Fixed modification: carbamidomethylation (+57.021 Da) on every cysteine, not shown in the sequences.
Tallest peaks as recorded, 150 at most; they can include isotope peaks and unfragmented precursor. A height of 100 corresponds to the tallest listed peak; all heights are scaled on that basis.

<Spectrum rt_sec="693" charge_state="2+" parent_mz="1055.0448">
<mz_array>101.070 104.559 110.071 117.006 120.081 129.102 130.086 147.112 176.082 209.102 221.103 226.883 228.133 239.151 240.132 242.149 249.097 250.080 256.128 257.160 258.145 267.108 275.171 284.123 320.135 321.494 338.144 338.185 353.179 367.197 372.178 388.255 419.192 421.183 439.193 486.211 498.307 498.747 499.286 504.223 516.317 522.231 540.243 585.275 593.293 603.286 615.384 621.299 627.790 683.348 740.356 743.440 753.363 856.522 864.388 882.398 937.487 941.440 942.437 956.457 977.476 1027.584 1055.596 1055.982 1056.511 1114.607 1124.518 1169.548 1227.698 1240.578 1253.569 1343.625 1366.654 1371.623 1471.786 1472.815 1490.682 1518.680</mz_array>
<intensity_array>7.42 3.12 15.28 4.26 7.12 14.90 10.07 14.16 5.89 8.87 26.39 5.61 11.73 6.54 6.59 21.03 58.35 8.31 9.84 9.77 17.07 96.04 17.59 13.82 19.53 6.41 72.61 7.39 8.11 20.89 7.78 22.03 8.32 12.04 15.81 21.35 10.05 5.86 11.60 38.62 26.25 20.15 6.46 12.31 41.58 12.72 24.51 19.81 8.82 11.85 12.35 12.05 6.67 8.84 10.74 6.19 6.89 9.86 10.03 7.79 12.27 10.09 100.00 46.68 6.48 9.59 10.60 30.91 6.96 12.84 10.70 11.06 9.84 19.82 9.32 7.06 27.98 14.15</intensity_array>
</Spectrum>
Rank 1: EHATTVNELEELQVQLQK (very strong)
Chemical formula: C90H149N25O33
Calculated mass: 2108.0750 Da
Error: +0.0 ppm
Matched intensity: 51%
Backbone bonds with an ion: 15 of 17
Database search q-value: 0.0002
Assignments: Q immonium = 101.070, H immonium = 110.071, y1-H2O = 129.102, y1-NH3 = 130.086, y1 = 147.112, internal HA = 209.102, internal QV = 228.133, internal LQ = 242.149, b2-H2O = 249.097, y2-H2O = 257.160, y2-NH3 = 258.145, b2 = 267.108, y2 = 275.171, b3-H2O = 320.135, b3 = 338.144, internal ELE = 372.178, y3 = 388.255, b4-H2O = 421.183, b4 = 439.193, y4-H2O = 498.307, y4-NH3 = 499.286, y4 = 516.317, b5-H2O = 522.231, b5 = 540.243, y5 = 615.384, b6-H2O = 621.299, y6 = 743.440, b7 = 753.363, y7 = 856.522, b8-H2O = 864.388, b8 = 882.398, b9-H2O = 977.476, y9 = 1114.607, b10 = 1124.518, y10 = 1227.698, b11 = 1253.569, b12 = 1366.654

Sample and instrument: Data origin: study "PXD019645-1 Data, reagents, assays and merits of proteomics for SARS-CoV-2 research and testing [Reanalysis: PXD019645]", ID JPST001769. Peptides were produced with trypsin as the protease. Instrument | Orbitrap Fusion Lumos.